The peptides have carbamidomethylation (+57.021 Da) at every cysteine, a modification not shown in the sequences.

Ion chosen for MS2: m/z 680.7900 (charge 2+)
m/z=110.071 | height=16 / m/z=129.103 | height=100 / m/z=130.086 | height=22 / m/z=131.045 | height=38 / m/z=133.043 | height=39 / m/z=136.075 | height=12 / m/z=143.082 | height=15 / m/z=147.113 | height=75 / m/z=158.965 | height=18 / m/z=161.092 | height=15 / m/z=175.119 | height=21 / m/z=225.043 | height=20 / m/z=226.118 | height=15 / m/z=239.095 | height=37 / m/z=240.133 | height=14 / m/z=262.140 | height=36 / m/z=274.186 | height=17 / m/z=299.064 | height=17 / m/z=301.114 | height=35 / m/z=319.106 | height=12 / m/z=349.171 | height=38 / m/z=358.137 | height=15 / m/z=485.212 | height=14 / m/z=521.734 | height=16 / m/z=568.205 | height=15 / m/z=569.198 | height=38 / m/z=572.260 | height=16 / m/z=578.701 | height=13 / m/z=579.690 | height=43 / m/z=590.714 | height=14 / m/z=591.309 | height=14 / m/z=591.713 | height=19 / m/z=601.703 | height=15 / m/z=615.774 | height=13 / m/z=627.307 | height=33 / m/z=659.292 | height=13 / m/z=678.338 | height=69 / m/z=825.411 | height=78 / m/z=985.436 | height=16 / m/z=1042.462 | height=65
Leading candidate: [+43.0058]-SSTGCFSNKSDK
Reliability: highly likely
Other contenders: none in contention
Modifications: carbamylation on the N-terminus
Theoretical neutral mass: 1359.5725 Da
Mass error: -5.2 ppm
Cleavages seen: 10 of 11
Identified fragments:
129.103	y_1-H2O
130.086	y_1-NH3
131.045	b_1
133.043	imm C(cam)
147.113	y_1
262.140	y_2
301.114	b_3-H2O
319.106	internal TGC
349.171	y_3
358.137	b_4-H2O
521.734	y_9++
572.260	y_10++
591.309	y_5
615.774	y_11++
678.338	y_6
825.411	y_7
985.436	y_8
1042.462	y_9

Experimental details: Organism of origin: Homo sapiens. Experimental condition: material: lung tissue; clinical group: lung squamous cell carcinoma tumor; method: label-free LC-MS/MS, Q Exactive, basic reversed-phase fractionation; fraction: bRPLC fraction 09. The proteins were cleaved with trypsin. The spectra were recorded with HCD fragmentation.